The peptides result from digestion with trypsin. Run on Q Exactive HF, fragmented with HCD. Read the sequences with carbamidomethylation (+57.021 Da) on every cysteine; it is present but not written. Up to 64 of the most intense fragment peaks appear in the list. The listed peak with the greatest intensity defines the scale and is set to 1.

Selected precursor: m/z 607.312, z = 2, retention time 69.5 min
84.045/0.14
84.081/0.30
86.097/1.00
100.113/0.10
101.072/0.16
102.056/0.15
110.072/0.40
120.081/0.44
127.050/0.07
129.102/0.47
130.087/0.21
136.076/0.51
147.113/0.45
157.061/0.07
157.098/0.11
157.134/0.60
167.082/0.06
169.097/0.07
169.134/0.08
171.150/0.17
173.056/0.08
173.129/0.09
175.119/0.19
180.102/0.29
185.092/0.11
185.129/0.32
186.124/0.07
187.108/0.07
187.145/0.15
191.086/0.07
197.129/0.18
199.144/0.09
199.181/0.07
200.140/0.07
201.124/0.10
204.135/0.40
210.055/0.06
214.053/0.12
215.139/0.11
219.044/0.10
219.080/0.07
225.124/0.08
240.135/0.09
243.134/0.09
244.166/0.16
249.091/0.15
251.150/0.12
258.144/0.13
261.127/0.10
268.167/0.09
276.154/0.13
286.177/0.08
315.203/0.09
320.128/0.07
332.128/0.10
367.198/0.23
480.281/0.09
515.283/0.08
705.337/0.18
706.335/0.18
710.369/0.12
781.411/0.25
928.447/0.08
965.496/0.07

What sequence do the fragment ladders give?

Neutral mass 1212.609 Da (precursor m/z 607.312, 2+).

y ladder from the C-terminus, baseline water + proton = 19.018:
y1 147.113: +128.095 = K
y2 204.135: +57.022 = G
y3 367.198: +163.063 = Y
y4 480.281: +113.083 = L/I
y6 710.369: +230.088 = a gap that may be E + T (this step gives no order)
y7 781.411: +71.042 = A
y8 928.447: +147.036 = M(+15.99)
Between the last y ion and the whole peptide (MH+): 285.17 = an unread stretch

The b series goes from the N-terminus, and its starting value is a proton (1.007):
b2 185.129: +184.122 = a gap that may be A + L/I (this step gives no order)
b3 286.177: +101.048 = T

Result: [gap 184.122]TM[Oxidation]A[gap 230.088]LYGK, incomplete where a mass is shown. Leu and Ile weigh the same, so both are written L.

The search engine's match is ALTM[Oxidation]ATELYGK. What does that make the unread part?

184.122 Da is AL, whose residues add up to 184.121.
230.088 Da is TE, whose residues add up to 230.090.
Total: 1212.606 Da calculated, 1212.609 Da from the precursor.

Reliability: firm
Assigned peaks: 86.097: imm. L/I | 157.134: a2+ | 136.076: imm. Y | 129.102: y1-H2O+ | 147.113: y1+ | 204.135: y2+ | 185.129: b2+ | 84.081: imm. K-NH3 | 781.411: y7+ | 367.198: y3+ | 130.087: y1-NH3+ | 197.129: internal LT-H2O | 249.091: internal TM[Oxidation] | 187.145: internal LT-CO | 102.056: imm. E | 84.045: imm. E-H2O | 710.369: y6+ | 215.139: internal LT | 243.134: internal EL | 268.167: b3-H2O+ | 480.281: y4+ | 225.124: internal EL-H2O | 928.447: y8+ | 286.177: b3+ | 187.108: y2-NH3+ | 186.124: y2-H2O+ | 219.080: internal M[Oxidation]A | 965.496: y9-CH4SO+ | 191.086: internal M[Oxidation]A-CO | 320.128: internal TM[Oxidation]A